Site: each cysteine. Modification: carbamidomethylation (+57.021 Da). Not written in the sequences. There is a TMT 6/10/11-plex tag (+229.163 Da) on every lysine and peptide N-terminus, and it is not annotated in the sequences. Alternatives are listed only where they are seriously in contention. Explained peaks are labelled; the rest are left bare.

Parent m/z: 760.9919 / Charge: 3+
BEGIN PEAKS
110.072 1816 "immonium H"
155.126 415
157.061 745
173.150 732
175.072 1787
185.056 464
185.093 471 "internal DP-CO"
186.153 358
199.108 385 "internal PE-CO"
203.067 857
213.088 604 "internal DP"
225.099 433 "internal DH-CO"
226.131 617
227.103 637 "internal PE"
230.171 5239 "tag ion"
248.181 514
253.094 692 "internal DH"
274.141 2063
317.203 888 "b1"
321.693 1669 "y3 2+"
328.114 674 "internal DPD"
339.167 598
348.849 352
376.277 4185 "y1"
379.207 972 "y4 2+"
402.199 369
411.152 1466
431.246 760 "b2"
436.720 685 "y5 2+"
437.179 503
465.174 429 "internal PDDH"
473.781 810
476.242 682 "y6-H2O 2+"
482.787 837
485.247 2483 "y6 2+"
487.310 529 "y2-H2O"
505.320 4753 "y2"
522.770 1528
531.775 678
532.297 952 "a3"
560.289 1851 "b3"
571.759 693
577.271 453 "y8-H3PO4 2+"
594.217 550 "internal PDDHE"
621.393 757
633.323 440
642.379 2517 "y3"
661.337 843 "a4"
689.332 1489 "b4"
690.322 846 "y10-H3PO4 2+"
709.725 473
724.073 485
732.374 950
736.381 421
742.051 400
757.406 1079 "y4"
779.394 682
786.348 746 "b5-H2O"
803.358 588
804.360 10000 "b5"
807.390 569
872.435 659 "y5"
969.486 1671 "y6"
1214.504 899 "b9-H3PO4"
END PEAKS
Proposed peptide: SNEEDPES[Phospho]DPDDHEK (prob. 0.99)
Modified residues: phosphorylation on S8
Elemental formula: C84[13C]8H140N21[15N]2O42P
Monoisotopic mass: 2279.9473 Da
Share of listed intensity explained: 71%
Backbone bonds with an ion: 11 of 14
From protein: Intron Large complex component GCFC2 (Gcfc2, Q8BKT3)
Measured neutral mass: 2279.954 Da
Order not shown by the fragments: P6-D9

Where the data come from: Species: Mus musculus. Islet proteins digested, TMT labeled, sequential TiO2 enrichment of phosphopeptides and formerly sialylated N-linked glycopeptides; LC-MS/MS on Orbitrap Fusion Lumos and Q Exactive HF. Sample details: strain: C57BL/6J; material: pancreatic islets.